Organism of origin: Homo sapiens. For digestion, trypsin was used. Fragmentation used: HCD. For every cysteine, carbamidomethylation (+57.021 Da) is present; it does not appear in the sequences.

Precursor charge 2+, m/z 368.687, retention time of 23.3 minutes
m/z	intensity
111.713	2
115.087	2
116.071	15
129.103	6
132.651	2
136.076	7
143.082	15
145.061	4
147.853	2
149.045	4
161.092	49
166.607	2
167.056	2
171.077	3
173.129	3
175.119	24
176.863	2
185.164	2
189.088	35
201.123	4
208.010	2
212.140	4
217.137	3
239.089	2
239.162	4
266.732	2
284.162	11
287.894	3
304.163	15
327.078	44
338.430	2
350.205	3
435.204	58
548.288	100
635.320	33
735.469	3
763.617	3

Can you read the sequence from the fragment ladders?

For the precursor at m/z 368.687 in charge state 2+, the neutral mass is 735.359 Da.

y ladder from the C-terminus, baseline water + proton = 19.018:
y1 175.119: +156.101 = R
y2 304.163: +129.044 = E
y3 435.204: +131.041 = M
y4 548.288: +113.084 = L/I
y5 635.320: +87.032 = S
How far from the last y ion to MH+? 101.05 = T

The matched peptide is TSLMER, calculated mass 735.359 Da. Telling L from I takes more than these masses.

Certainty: 99%
Ions assigned: 548.29: y4; 435.20: y3; 161.09: a2; 189.09: b2; 635.32: y5; 175.12: y1; 304.16: y2; 284.16: b3-H2O; 201.12: internal SL; 173.13: internal SL-CO; 171.08: b2-H2O